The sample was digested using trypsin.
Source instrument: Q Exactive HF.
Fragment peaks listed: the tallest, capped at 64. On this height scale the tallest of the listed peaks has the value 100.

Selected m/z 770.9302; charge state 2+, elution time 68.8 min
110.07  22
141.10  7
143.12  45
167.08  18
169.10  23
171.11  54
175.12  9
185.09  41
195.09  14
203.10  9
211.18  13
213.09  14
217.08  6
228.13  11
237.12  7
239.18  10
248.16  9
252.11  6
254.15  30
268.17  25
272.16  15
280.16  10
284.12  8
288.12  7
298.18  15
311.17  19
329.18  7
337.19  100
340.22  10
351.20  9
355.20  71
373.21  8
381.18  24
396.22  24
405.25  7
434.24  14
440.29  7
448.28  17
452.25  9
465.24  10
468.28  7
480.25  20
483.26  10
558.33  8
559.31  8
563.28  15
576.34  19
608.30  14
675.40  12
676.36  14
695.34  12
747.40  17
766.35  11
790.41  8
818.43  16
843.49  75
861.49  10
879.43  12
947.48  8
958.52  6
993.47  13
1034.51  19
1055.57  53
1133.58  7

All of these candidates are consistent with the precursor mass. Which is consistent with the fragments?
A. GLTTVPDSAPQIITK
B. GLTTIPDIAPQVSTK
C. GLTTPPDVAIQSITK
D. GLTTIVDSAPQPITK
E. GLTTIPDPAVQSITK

GLTTIPDPAVQSITK, labeled E. How many b and y ions match? 4 for A, 7 for B, 6 for C, 5 for D and 10 for E.

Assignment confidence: secure
Matched peaks: 843.49 y8, 355.20 b4-18, 171.11 b2, 1055.57 y10, 143.12 a2, 254.15 b3-18, 268.17 internal PAV, 396.22 internal PAVQ, 381.18 internal PDPA, 480.25 internal PDPAV, 576.34 y5, 311.17 internal QSI-18, 448.28 y4, 272.16 b3, 608.30 internal PDPAVQ, 675.40 y6, 483.26 internal PAVQS, 248.16 y2, 373.21 b4, 559.31 y5-17, 558.33 y5-18, 284.12 internal DPA, 329.18 internal QSI, 468.28 b5-18, 958.52 y9